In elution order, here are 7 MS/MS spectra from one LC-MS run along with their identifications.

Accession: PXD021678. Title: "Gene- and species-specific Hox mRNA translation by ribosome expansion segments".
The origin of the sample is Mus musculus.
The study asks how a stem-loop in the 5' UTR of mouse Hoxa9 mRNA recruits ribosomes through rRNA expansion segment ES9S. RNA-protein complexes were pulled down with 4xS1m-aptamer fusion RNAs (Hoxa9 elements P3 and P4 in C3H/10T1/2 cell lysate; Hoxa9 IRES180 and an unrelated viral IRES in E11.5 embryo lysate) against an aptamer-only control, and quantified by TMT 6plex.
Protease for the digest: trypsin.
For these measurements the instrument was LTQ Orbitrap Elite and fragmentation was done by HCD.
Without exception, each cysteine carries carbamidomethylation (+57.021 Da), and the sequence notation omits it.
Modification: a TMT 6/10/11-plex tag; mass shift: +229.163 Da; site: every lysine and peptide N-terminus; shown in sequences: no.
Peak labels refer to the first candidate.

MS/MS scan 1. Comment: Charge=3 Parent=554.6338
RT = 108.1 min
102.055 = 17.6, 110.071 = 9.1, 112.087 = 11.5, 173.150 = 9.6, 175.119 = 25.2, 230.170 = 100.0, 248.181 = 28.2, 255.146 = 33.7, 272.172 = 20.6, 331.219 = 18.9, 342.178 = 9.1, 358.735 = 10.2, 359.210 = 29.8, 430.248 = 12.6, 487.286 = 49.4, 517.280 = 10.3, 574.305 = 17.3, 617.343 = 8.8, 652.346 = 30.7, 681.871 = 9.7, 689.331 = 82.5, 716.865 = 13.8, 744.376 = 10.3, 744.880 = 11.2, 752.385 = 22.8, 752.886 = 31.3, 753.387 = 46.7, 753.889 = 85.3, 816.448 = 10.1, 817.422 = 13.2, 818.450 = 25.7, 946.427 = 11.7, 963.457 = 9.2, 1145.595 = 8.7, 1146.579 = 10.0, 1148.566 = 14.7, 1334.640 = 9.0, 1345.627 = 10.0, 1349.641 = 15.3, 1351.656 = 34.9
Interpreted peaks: 175.119 y1 +R, 272.172 y2 +P, 358.735 y4(2+) +KS, 487.286 y7(2+) +AGE, 1145.595 y9 +GD, 359.210 b1 +E, 430.248 b2 +A, 517.280 b3 +S, 574.305 b4 +G, 689.331 b5 +D, 946.427 b8 +AGE, 652.346 b9(2+) +K, 744.376 b11(2+) +SP, 255.146 y2-NH3, 342.178 y3-NH3, 331.219 a1, 102.055 imm E, 112.087 imm R-NH3, 230.170 cleaved tag, 744.880 b11(2+) 13C
Putative peptide: EASGDAGEKSPR
Estimated confidence: 99%

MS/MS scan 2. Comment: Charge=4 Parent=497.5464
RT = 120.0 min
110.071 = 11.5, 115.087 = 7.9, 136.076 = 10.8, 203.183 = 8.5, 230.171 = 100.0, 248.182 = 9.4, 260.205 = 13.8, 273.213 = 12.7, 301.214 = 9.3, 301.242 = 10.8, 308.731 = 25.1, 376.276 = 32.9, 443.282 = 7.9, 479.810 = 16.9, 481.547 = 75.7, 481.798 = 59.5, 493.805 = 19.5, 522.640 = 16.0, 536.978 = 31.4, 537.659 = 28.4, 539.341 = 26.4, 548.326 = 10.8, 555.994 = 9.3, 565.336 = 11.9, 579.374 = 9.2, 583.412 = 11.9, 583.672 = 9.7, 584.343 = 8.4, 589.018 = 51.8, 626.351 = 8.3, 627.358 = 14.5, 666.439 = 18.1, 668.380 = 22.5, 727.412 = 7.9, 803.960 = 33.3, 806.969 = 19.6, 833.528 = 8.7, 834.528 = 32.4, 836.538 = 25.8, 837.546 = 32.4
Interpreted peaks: 376.276 y1 +K, 539.341 y2 +Y, 668.380 y3 +E, 548.326 y7(2+), 627.358 y9(2+) +AS, 537.659 y10(3+) +K, 481.547 precursor-CH4SO(4+), 136.076 imm Y, 230.171 cleaved tag, 481.798 precursor-CH4SO(4+) 13C
Putative peptide: M[Oxidation]KASGTLREYK
Estimated confidence: 99%

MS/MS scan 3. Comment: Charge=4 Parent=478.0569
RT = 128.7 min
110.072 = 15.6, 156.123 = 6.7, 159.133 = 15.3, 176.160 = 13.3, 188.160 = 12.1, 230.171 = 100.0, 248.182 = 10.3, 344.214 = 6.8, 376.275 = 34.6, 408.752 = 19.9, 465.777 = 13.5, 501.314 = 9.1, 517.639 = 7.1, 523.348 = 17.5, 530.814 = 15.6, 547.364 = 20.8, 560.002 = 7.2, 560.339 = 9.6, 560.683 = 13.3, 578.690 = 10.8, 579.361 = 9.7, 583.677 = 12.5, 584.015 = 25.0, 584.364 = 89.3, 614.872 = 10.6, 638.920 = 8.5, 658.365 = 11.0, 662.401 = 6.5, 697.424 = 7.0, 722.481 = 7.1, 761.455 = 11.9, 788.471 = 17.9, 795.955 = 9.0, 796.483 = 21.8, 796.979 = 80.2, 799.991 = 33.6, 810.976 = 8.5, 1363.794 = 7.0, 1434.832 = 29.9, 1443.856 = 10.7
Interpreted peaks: 376.275 y1 +K, 523.348 y2 +F, 547.364 y5(2+) +NVK, 344.214 b1 +N, 408.752 b3(2+) +KD, 465.777 b4(2+) +N, 230.171 cleaved tag
Putative peptide: NKDNVKFK
Estimated confidence: 90%

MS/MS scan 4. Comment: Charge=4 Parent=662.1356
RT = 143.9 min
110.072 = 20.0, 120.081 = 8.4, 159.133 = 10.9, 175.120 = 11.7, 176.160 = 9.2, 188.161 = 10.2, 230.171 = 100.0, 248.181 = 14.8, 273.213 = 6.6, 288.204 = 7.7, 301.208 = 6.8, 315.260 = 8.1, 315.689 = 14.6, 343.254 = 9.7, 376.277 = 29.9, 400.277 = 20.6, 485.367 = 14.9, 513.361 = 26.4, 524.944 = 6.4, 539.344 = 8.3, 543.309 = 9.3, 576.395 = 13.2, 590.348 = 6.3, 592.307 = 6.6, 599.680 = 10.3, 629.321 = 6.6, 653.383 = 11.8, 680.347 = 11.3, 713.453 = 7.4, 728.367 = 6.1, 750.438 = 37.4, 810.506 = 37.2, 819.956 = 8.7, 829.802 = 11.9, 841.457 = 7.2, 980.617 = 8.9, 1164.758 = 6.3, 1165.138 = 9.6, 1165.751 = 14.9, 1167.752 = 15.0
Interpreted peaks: 376.277 y1 +K, 539.344 y2 +Y, 653.383 y3 +N, 750.438 y4 +P, 301.208 b1 +A, 680.347 b4 +TYD, 599.680 b9(3+), 273.213 a1, 230.171 cleaved tag
Putative peptide: ATYDKLCKEVPNYK
Estimated confidence: 99%

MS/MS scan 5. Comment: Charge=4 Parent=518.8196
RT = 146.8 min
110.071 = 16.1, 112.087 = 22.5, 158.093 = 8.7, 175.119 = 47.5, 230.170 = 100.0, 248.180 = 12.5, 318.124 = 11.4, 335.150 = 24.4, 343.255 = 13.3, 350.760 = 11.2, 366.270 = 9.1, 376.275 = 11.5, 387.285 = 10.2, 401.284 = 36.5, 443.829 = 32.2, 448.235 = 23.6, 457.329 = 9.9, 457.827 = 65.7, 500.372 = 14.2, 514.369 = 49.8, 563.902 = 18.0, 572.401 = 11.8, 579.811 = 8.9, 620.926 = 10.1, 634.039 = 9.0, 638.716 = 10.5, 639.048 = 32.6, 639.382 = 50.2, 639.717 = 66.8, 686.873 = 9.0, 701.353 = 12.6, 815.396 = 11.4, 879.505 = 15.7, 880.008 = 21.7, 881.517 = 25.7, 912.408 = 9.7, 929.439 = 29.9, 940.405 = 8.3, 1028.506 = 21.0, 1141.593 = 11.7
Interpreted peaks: 175.119 y1 +R, 335.150 y2 +C, 448.235 y3 +I, 579.811 y9(2+), 686.873 y11(2+) +TL, 343.255 b1 +L, 350.760 b2(2+) +K, 401.284 b3(2+) +T, 457.827 b4(2+) +L, 514.369 b5(2+) +L, 563.902 b6(2+) +V, 620.926 b7(2+) +N, 158.093 y1-NH3, 318.124 y2-NH3, 701.353 y5-NH3, 815.396 y6-NH3, 929.439 y7-NH3, 1028.506 y8-NH3, 1141.593 y9-NH3, 572.401 internal KTL, 112.087 imm R-NH3, 230.170 cleaved tag
Putative peptide: LKTLLVNNNRICR
Estimated confidence: 99%

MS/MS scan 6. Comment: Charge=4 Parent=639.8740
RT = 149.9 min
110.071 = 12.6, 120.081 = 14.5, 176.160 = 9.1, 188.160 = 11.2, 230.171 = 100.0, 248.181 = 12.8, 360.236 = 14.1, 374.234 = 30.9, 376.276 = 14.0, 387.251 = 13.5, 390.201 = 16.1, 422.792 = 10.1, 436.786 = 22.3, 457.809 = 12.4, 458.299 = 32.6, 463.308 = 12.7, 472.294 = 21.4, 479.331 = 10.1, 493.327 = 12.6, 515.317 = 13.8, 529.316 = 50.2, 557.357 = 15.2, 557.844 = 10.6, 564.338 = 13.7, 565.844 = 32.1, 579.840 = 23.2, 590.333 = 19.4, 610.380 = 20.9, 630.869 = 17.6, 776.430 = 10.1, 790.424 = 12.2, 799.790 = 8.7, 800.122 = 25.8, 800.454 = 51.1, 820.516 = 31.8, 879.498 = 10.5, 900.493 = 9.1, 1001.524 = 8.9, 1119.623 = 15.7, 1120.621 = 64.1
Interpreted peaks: 376.276 y1 +K, 463.308 y2 +S, 610.380 y3 +F, 820.516 y5 +PI, 120.081 imm F, 230.171 cleaved tag
Putative peptide: DSEGKLMCKPIFSK
Estimated confidence: 90%

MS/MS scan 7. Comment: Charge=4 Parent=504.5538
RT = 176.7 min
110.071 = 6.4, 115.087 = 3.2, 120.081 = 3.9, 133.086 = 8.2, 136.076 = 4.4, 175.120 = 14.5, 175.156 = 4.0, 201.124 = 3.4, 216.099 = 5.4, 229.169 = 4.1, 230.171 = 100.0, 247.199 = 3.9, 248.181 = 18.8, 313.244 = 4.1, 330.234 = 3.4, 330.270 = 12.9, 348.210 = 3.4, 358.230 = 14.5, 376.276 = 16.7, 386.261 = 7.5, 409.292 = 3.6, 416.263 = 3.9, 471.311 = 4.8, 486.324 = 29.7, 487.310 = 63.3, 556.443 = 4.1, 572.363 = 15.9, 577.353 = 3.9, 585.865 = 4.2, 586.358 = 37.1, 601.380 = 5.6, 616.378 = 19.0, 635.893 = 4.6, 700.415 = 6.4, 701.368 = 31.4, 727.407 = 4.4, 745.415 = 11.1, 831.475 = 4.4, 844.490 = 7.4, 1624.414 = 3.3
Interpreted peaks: 175.120 y1 +R, 416.263 y3 +QL, 616.378 y5 +LS, 745.415 y6 +E, 844.490 y7 +V, 601.380 y8(2+) +K, 358.230 b1 +Q, 471.311 b2 +L, 701.368 b4 +DD, 586.358 b6(2+) +LK, 635.893 b7(2+) +V, 700.415 b8(2+) +E, 727.407 y6-H2O, 577.353 b6-H2O(2+), 330.234 a1, 230.171 cleaved tag
Putative peptide: QLDDLKVELSQLR
Estimated confidence: 99%